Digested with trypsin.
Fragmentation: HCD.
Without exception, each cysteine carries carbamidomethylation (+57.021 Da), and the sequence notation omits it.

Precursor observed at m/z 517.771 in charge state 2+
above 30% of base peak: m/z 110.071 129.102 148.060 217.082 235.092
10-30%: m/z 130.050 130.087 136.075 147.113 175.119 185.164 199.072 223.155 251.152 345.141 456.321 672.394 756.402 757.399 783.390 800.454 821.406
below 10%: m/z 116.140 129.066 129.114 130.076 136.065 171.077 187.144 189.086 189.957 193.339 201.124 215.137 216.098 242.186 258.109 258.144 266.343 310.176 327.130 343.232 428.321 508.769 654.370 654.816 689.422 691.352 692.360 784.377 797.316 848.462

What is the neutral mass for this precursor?
Neutral mass = 2 × (m/z − 1.00728) = 1033.527 Da.

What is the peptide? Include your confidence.
KLTISEQSE, 0.99

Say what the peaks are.
y1 (148.060), y2 (235.092), b2 (242.186), b3 (343.232), b4 (456.321), b6 (672.394), b7 (800.454), y1-H2O (130.050), y2-H2O (217.082), y3-H2O (345.141), a4 (428.321), parent-H2O 2+ (508.769)

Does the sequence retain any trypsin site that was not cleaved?
missed=1; after K1.